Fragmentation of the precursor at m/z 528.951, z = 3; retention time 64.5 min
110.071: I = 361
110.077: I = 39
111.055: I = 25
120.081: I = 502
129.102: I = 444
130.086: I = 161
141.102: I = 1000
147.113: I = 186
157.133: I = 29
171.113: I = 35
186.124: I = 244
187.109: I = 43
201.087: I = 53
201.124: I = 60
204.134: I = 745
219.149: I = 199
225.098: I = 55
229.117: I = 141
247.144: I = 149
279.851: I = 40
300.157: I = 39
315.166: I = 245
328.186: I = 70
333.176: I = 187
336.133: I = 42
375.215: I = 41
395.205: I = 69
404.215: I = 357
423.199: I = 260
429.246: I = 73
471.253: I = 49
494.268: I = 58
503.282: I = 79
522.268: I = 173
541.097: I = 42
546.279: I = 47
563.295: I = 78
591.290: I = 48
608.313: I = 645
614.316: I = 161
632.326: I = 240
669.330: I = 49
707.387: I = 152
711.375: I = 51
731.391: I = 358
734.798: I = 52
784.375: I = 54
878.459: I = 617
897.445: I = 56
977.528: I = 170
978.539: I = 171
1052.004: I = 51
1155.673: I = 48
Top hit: [Carbamidomethyl]-KPTSHVFVEVAEGK [0.75]; or K[Carbamidomethyl]PTSHVFVEVAEGK [0.05]; or KPTSH[Carbamidomethyl]VFVEVAEGK [0.05]
Source protein: Large ribosomal subunit protein uL22 (rplV, P56047) | Residues: 93-106 | Protein's organism: Helicobacter pylori | Precursor neutral mass: 1583.831 Da
Labelled peaks for the first candidate: 147.11: y1+, 204.13: y2+, 333.18: y3+, 404.22: y4+, 503.28: y5+, 632.33: y6+, 731.39: y7+, 878.46: y8+, 977.53: y9+, 186.12: b1+, 471.25: b4+, 608.31: b5+, 707.39: b6+, 129.10: y1-H2O+, 130.09: y1-NH3+, 187.11: y2-NH3+, 315.17: y3-H2O+, 614.32: y6-H2O+, 591.29: b5-NH3+, 171.11: internal-VA, 201.09: internal-AE, 201.12: internal-VE-CO, 219.15: internal-VF-CO, 225.10: internal-SH, 229.12: internal-VE, 247.14: internal-VF, 300.16: internal-EVA, 328.19: internal-VEV, 423.20: internal-PTSH, 522.27: internal-PTSHV, 110.07: imm(H), 120.08: imm(F), 978.54: y9+ iso1

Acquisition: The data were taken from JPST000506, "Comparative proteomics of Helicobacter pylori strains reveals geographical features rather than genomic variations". Sample conditions: organism: Helicobacter pylori. Enzyme: trypsin.